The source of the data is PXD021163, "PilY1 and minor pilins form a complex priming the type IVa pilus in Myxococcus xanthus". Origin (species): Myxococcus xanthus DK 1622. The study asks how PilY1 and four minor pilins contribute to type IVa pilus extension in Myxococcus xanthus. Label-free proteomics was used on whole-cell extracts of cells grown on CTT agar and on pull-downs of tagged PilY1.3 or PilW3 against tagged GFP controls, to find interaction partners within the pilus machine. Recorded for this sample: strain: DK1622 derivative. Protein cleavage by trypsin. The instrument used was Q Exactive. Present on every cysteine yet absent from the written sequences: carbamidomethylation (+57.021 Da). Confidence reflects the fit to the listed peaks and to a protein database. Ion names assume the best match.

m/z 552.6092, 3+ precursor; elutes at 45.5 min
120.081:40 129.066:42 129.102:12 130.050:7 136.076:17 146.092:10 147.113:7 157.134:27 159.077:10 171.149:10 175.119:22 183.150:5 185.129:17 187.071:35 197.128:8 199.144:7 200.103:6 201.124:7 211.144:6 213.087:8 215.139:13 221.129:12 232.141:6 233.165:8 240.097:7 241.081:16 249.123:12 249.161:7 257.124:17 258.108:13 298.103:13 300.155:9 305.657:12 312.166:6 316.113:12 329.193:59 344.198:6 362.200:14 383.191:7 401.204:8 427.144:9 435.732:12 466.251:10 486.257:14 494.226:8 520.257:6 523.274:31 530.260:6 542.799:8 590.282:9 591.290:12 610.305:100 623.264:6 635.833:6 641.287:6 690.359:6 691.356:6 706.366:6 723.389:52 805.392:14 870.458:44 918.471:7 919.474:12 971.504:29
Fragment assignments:
y1 175.12
y2 232.14
y3 329.19
y4 466.25
y5 523.27
y6 610.31
y6^2+ 305.66
y7 723.39
y7^2+ 362.20
y8 870.46
y8^2+ 435.73
y9 971.50
y9^2+ 486.26
y10^2+ 542.80
y12^2+ 635.83
b2 129.07
b3 257.12
y3-NH3 312.17
y7-NH3 706.37
b3-NH3 240.10
int EG-CO 159.08
int EG 187.07
int LT-H2O 197.13
int AQ 200.10
int IS 201.12
int LT 215.14
int TF-CO 221.13
int TF 249.12
int QE 258.11
int EGE-H2O 298.10
int GEL 300.16
int EGE 316.11
int GELT 401.20
immonium F 120.08
Possible identities:
1. GAQEGELTFISGHPGR (prob. 99%)
Chemical formula: C71H110N22O24
Monoisotopic mass: 1654.8063 Da
Backbone bonds with an ion: 13 of 15
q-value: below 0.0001
From protein: Dipeptidyl-peptidase (MXAN_3774, Q1D5W7)
Residues: 254-269
Order not fixed by the main ion series: G1-A2, G5-E6